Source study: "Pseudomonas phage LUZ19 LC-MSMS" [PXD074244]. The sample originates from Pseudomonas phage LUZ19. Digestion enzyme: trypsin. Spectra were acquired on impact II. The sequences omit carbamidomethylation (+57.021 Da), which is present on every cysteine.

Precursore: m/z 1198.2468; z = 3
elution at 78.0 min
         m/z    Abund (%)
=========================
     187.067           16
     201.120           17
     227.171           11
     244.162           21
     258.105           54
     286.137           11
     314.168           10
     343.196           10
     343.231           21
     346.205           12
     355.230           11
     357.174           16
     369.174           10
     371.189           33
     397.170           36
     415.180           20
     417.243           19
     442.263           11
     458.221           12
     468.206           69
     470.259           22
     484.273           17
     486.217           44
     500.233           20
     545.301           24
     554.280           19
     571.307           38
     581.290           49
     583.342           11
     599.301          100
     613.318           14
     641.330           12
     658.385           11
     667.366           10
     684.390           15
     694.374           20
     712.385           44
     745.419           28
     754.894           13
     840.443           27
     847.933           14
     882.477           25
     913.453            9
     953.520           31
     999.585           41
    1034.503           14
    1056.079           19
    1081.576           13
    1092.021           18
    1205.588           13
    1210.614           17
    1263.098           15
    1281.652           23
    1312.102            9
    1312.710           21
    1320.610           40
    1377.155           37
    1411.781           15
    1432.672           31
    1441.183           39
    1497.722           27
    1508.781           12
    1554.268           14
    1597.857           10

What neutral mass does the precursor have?
3591.719 Da, i.e. (m/z − 1.00728) × 3.

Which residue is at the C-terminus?
It is lysine (K).

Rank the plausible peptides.
EVGEALIQIDDNLDNQMWNLAEQAHSIQAQAK [near certain]

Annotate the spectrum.
mz,ion
201.12,a2
286.14,b3
314.17,EAL internal
346.21,y3
357.17,QID internal
371.19,GEAL internal
397.17,b4-H2O
415.18,b4
417.24,y4
458.22,a5
468.21,b5-H2O
470.26,IQID internal
486.22,b5
545.30,y5
571.31,a6
581.29,b6-H2O
599.30,b6
641.33,y12²⁺
658.39,y6
684.39,a7
694.37,b7-H2O
712.39,b7
745.42,y7
754.89,y14²⁺
840.44,b8
847.93,y15²⁺
882.48,y8
913.45,y16²⁺
953.52,b9
1034.50,y18²⁺
1081.58,y10
1092.02,y19²⁺
1205.59,y21²⁺
1210.61,y11
1263.10,y22²⁺
1281.65,y12
1312.10,y23-NH3²⁺
1320.61,y23²⁺
1377.16,y24²⁺
1432.67,y25-NH3²⁺
1441.18,y25²⁺
1497.72,y26²⁺
1508.78,y14
1554.27,y27²⁺

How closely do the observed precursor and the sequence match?
Error -2.2 ppm vs. calculated m/z 1198.2494.

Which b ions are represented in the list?
b3, b4, b5, b6, b7, b8 and b9.

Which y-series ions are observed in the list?
y3, y4, y5, y6, y7, y8, y10, y11, y12, y14, y15, y16, y18, y19, y21, y22, y23, y24, y25, y26 and y27.